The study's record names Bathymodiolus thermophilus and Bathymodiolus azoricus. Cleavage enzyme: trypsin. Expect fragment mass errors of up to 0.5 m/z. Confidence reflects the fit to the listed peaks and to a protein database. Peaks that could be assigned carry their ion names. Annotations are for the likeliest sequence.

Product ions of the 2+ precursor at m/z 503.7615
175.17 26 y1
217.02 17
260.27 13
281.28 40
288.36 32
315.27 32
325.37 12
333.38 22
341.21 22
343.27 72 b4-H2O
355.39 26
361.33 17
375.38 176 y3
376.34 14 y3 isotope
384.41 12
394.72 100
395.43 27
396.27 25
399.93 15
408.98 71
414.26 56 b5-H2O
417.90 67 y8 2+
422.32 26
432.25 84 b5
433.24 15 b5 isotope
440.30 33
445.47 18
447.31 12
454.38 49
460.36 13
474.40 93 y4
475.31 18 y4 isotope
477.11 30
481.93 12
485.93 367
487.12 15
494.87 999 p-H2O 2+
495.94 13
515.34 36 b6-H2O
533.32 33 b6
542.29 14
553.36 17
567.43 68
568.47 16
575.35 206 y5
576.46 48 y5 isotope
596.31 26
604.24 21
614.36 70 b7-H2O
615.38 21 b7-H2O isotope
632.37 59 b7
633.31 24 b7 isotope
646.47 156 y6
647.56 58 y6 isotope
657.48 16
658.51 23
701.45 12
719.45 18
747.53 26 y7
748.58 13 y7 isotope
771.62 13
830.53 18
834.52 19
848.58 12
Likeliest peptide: GDSTATVSIR [99%]
Mods: none; Matched intensity: 63%; Bond coverage: 7 of 9; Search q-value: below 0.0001; Neutral mass: 1005.508 Da; Order not shown by the fragments: G1-D2, S8-I9